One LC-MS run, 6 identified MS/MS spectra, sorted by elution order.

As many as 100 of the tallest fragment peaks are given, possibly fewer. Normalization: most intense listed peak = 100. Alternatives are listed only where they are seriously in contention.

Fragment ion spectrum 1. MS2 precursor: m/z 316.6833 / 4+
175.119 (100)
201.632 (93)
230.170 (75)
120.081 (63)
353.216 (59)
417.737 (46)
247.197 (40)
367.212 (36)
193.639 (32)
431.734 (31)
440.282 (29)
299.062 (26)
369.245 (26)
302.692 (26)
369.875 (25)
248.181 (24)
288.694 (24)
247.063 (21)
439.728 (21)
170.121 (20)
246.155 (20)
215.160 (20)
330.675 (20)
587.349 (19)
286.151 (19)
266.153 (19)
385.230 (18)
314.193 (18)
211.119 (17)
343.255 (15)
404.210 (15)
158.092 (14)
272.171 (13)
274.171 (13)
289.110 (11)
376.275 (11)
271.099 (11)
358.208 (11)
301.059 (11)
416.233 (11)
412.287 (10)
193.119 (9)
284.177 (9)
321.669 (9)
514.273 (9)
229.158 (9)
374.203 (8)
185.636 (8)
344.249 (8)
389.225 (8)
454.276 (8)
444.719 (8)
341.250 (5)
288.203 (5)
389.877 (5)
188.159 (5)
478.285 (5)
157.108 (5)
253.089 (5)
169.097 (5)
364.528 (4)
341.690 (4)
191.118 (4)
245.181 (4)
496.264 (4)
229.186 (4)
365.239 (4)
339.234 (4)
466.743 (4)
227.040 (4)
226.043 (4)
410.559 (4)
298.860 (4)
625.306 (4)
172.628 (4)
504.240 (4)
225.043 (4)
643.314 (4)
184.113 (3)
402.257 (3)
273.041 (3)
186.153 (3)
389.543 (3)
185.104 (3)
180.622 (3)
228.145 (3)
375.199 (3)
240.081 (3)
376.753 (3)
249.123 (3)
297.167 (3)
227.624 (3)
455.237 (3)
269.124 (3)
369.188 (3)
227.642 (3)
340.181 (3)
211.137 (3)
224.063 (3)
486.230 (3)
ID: [+229.1629]-RAFEEARR
ID confidence: 0.99
Peaks accounted for:
m/z 120.081: imm(F)
m/z 157.108: y1-H2O
m/z 158.092: y1-NH3
m/z 175.119: y1
m/z 193.119: y3-NH3++
m/z 193.639: b1++
m/z 201.632: y3++
m/z 228.145: internal AR
m/z 229.158: b2++
m/z 230.170: tag ion
m/z 266.153: y4++
m/z 302.692: b3++
m/z 314.193: y2-NH3
m/z 321.669: y5-H2O++
m/z 330.675: y5++
m/z 358.208: b4-H2O++
m/z 367.212: b4++
m/z 385.230: y3-NH3
m/z 402.257: y3
m/z 404.210: y6++
m/z 431.734: b5++
m/z 439.728: y7++
m/z 440.282: b2-NH3
m/z 486.230: internal EEAR
m/z 514.273: y4-NH3
m/z 587.349: b3-NH3
m/z 643.314: y5-NH3

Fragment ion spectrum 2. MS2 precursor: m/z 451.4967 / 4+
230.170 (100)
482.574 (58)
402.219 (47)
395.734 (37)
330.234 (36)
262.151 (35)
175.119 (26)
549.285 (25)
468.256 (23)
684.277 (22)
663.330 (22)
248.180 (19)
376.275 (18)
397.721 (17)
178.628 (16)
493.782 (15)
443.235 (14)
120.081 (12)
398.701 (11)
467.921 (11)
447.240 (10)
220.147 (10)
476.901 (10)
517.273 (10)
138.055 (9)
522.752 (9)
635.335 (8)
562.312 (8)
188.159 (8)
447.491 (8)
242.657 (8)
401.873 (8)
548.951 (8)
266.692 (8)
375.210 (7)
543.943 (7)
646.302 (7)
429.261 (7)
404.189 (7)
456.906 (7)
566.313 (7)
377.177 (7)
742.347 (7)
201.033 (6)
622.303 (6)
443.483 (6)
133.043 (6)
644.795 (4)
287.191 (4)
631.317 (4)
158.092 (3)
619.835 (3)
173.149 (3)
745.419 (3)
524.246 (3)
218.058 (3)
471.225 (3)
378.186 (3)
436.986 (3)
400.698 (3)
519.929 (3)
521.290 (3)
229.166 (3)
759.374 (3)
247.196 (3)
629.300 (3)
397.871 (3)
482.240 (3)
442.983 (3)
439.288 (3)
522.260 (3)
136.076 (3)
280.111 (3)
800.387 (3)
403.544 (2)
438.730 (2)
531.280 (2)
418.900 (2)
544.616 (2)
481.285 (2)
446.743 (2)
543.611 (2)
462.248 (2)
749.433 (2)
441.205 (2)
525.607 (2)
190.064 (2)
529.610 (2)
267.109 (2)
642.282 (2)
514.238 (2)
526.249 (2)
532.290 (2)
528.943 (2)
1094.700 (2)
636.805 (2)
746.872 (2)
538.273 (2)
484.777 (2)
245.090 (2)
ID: [+229.1629]-GDFNHERGERK[+229.1629]
ID confidence: 0.98
Peaks accounted for:
m/z 120.081: imm(F)
m/z 230.170: tag ion
m/z 266.692: y2++
m/z 287.191: b1
m/z 376.275: y1
m/z 400.698: b5++
m/z 402.219: b2
m/z 418.900: y8+++
m/z 429.261: y5-NH3++
m/z 447.240: p-NH3++++
m/z 447.491: p-NH3++++ iso1
m/z 467.921: y9+++
m/z 493.782: y6-NH3++
m/z 521.290: a3
m/z 531.280: b3-H2O
m/z 549.285: b3
m/z 562.312: y7-NH3++
m/z 635.335: a4
m/z 646.302: b4-NH3
m/z 663.330: b4
m/z 800.387: b5

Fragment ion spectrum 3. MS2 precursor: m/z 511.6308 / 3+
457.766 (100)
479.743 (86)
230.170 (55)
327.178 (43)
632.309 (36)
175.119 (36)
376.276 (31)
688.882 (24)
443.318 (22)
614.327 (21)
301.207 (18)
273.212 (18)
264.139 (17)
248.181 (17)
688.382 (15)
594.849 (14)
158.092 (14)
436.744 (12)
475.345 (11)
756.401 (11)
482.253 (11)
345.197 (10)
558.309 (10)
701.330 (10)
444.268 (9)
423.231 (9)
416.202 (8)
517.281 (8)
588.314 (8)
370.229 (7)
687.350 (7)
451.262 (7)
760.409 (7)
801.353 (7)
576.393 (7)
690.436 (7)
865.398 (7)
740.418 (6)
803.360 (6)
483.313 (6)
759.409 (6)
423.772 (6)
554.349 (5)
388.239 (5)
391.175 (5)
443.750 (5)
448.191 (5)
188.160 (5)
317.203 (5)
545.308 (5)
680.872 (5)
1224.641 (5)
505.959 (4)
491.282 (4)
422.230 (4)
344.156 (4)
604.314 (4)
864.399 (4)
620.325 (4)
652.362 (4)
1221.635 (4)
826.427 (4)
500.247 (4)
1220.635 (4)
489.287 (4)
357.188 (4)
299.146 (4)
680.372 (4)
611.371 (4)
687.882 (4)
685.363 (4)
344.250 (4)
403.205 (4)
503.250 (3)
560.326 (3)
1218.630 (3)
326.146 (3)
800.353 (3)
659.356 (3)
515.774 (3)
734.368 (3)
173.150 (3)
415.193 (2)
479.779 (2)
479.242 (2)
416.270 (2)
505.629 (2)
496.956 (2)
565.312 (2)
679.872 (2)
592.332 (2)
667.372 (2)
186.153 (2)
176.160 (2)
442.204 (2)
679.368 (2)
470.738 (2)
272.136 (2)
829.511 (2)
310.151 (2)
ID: [+229.1629]-DVNERNTVK[+229.1629]
ID confidence: 0.99
Peaks accounted for:
m/z 230.170: tag ion
m/z 317.203: a1
m/z 345.197: b1
m/z 376.276: y1
m/z 416.270: a2
m/z 422.230: b5++
m/z 423.772: y5++
m/z 444.268: b2
m/z 470.738: b6-NH3++
m/z 475.345: y2
m/z 479.779: y6-NH3++
m/z 505.629: p-H2O+++
m/z 505.959: p-NH3+++
m/z 558.309: b3
m/z 576.393: y3
m/z 594.849: y8++
m/z 659.356: a4
m/z 687.350: b4
m/z 690.436: y4
m/z 826.427: b5-NH3
m/z 829.511: y5-NH3

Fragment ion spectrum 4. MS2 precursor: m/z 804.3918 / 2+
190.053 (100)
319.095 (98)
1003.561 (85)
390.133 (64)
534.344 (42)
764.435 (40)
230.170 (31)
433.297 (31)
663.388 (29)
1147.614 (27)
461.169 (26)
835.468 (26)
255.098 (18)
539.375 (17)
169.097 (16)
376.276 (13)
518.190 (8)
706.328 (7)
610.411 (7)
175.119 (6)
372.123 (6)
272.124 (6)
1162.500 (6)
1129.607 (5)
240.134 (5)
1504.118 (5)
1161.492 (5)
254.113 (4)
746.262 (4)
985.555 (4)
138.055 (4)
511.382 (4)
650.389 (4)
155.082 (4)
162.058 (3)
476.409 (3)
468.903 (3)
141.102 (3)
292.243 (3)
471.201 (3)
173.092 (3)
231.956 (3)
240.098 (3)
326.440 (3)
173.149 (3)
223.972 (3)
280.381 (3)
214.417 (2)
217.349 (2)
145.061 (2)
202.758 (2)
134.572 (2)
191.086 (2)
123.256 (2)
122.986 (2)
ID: [+42.0106]-M[+15.9949]EAAGSPAATETGK[+229.1629]
ID confidence: 0.99
Peaks accounted for:
m/z 141.102: internal PA-CO
m/z 145.061: internal GS
m/z 155.082: internal AT-H2O
m/z 162.058: a1
m/z 169.097: internal PA
m/z 173.092: internal AT
m/z 190.053: b1
m/z 230.170: tag ion
m/z 240.134: internal PAA
m/z 254.113: internal EAA-H2O
m/z 255.098: b2-CH4SO
m/z 272.124: internal EAA
m/z 319.095: b2
m/z 372.123: b3-H2O
m/z 376.276: y1
m/z 390.133: b3
m/z 433.297: y2
m/z 461.169: b4
m/z 518.190: b5
m/z 534.344: y3
m/z 663.388: y4
m/z 764.435: y5
m/z 835.468: y6
m/z 985.555: y8-H2O
m/z 1003.561: y8
m/z 1129.607: y10-H2O
m/z 1147.614: y10

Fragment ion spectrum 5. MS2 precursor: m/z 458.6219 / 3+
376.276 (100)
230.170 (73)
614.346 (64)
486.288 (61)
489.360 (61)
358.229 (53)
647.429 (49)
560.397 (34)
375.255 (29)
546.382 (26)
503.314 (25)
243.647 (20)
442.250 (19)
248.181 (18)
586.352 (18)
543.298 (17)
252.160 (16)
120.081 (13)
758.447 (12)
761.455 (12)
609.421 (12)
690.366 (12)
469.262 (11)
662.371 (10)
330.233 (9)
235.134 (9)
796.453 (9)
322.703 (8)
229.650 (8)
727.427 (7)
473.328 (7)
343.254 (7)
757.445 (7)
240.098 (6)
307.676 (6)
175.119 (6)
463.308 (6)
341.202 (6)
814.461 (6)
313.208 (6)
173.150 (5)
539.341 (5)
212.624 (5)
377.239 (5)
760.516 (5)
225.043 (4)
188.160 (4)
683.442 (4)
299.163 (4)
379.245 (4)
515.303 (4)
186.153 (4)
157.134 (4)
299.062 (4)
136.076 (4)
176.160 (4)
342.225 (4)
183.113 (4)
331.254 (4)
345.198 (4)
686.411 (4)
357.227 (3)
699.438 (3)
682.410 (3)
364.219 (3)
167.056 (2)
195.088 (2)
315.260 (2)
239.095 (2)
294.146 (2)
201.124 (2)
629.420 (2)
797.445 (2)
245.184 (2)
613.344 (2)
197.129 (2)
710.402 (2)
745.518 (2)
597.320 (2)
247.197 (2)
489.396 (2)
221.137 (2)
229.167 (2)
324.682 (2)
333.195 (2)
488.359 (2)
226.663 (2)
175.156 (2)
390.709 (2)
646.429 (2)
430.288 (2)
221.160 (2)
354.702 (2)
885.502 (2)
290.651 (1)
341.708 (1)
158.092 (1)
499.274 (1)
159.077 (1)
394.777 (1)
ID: [+229.1629]-QQQLSALK[+229.1629]
ID confidence: 0.99
Peaks accounted for:
m/z 159.077: internal SA
m/z 183.113: internal LS-H2O
m/z 201.124: internal LS
m/z 230.170: tag ion
m/z 245.184: y2++
m/z 330.233: a1
m/z 358.229: b1
m/z 376.276: y1
m/z 469.262: b2-NH3
m/z 486.288: b2
m/z 489.360: y2
m/z 560.397: y3
m/z 586.352: a3
m/z 597.320: b3-NH3
m/z 614.346: b3
m/z 629.420: y4-H2O
m/z 647.429: y4
m/z 699.438: a4
m/z 710.402: b4-NH3
m/z 727.427: b4
m/z 760.516: y5
m/z 796.453: b5-H2O
m/z 814.461: b5
m/z 885.502: b6

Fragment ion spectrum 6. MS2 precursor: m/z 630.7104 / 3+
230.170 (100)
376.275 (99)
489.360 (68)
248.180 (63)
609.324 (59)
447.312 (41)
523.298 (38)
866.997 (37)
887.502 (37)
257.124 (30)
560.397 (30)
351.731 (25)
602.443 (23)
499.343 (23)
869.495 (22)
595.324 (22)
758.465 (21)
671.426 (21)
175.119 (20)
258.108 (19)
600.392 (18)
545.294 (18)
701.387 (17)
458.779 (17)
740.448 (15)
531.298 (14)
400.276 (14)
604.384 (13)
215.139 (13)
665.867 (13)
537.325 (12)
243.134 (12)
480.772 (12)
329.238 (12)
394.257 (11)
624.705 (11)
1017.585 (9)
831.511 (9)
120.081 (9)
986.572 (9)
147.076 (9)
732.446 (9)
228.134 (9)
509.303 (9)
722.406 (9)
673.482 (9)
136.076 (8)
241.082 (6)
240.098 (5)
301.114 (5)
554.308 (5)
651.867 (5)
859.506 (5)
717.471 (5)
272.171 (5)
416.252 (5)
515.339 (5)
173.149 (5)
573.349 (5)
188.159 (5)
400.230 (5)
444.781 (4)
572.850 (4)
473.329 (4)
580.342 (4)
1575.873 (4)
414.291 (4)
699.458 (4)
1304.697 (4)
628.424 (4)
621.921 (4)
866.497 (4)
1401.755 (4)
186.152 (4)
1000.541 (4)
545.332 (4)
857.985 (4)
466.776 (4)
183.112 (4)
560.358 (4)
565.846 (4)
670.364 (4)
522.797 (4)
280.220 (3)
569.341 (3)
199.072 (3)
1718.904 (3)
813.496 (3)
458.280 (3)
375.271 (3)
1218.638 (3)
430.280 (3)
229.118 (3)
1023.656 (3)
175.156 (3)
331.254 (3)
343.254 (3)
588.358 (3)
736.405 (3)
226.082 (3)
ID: [+229.1629]-K[+229.1629]DEEEQILAK[+229.1629]
ID confidence: 0.99
Peaks accounted for:
m/z 230.170: tag ion
m/z 351.731: b2++
m/z 376.275: y1
m/z 416.252: b3++
m/z 447.312: y2
m/z 480.772: b4++
m/z 545.294: b5++
m/z 560.397: y3
m/z 609.324: b6++
m/z 624.705: p-H2O+++
m/z 665.867: b7++
m/z 673.482: y4
m/z 722.406: b8++

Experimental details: Organism: Homo sapiens. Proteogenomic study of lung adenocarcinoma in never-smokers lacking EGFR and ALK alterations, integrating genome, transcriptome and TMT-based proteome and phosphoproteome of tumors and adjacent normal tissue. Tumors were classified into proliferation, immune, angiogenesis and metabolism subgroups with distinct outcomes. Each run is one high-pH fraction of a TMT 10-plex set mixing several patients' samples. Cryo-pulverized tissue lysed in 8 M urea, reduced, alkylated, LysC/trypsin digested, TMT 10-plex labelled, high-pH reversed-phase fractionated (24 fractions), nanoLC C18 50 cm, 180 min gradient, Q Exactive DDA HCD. Sample conditions: material: lung tissue; clinical group: never-smoker lung adenocarcinoma without EGFR or ALK alteration; extract: tryptic peptides, high-pH reversed-phase fraction, global proteome; fraction: 7. Proteolysis: trypsin. Mass spectrometer: Q Exactive. Fragmentation method: HCD.